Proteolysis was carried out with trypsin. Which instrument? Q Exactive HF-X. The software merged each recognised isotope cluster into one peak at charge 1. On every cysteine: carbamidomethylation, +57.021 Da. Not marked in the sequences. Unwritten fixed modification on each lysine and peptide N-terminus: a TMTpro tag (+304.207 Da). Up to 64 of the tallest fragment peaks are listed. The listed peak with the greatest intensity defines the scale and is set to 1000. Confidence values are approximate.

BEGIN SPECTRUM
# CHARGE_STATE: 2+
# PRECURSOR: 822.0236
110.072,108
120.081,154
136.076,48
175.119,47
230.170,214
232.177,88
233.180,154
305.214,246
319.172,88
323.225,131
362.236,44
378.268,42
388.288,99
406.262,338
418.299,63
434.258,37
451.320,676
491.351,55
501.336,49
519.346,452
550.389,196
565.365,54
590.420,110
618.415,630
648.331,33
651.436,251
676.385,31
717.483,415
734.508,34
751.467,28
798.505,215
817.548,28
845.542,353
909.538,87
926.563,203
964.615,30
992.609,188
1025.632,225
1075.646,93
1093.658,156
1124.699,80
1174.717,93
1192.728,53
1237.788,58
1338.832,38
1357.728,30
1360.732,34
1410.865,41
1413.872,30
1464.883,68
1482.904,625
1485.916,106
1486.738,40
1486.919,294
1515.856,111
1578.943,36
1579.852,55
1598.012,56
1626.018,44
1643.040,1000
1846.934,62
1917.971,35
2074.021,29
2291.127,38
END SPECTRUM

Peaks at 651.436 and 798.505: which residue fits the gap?
Subtraction gives 147.069, which matches the residue mass of phenylalanine (F) (147.068).

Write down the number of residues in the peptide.
Length: 9 residues.

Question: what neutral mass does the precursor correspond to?
1642.033 Da = 2 × (m/z − 1.00728).

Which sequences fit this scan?
TLVVQFTVK (99%)

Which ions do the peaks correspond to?
immonium F: 120.081
cleaved tag: 305.214
a1+: 378.268
b1+: 406.262
y1+: 451.320
a2+: 491.351
b2-H2O+: 501.336
b2+: 519.346
y2+: 550.389
a3+: 590.420
b3+: 618.415
y3+: 651.436
b4+: 717.483
y4+: 798.505
a5+: 817.548
b5+: 845.542
y5-NH3+: 909.538
y5+: 926.563
a6+: 964.615
b6+: 992.609
y6+: 1025.632
b7-H2O+: 1075.646
b7+: 1093.658
y7+: 1124.699
b8-H2O+: 1174.717
b8+: 1192.728
y8+: 1237.788
p+: 1643.040